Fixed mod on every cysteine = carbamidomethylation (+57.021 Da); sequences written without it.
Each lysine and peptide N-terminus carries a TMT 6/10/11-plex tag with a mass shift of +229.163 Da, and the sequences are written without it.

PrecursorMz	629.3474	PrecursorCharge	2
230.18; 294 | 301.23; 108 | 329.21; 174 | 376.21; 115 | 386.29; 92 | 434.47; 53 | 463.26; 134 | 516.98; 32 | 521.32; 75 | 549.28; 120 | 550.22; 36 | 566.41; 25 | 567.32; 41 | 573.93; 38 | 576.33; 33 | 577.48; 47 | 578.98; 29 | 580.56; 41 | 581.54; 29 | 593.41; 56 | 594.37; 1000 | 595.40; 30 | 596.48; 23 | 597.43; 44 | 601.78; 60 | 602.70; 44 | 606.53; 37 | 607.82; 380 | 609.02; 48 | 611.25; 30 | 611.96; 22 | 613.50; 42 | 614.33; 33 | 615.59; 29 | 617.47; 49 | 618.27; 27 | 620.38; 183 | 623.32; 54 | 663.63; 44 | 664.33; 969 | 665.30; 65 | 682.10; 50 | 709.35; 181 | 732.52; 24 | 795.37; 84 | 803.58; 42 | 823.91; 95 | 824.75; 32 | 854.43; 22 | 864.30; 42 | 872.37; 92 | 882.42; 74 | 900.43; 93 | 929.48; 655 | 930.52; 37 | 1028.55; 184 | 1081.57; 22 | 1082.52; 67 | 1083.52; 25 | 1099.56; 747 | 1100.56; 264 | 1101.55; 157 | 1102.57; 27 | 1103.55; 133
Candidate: VGYDMSK
Probability: 0.99
Could also be: -
Modified residues: only the fixed ones; Calculated monoisotopic mass: 1256.6841 Da; Precursor mass error: -3.0 ppm; Matched intensity: 54%; Neutral mass: 1256.680 Da; Order not shown by the fragments: none
What each peak is:
594.37	y3
664.33	b4
929.48	y6
620.38	precursor-H2O^2+
709.35	y4
329.21	b1
463.26	y2
549.28	b3
376.21	y1
301.23	a1
386.29	b2
872.37	y5
795.37	b5
521.32	a3
882.42	b6
665.30	b4 iso1
864.30	b6-H2O
930.52	y6 iso1
550.22	b3 iso1
576.33	y3-H2O
595.40	y3 iso1

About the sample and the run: Derived from Rattus norvegicus. Conditions of this sample: strain: Han Wistar (RjHan:WI); time: 12 weeks on diet; diet: CDAA and CSAA animals mixed in one TMT plex. Protein cleavage by trypsin. Measured on Orbitrap Fusion Lumos (CID). Fragments were measured at unit resolution, so match them within 0.5 m/z.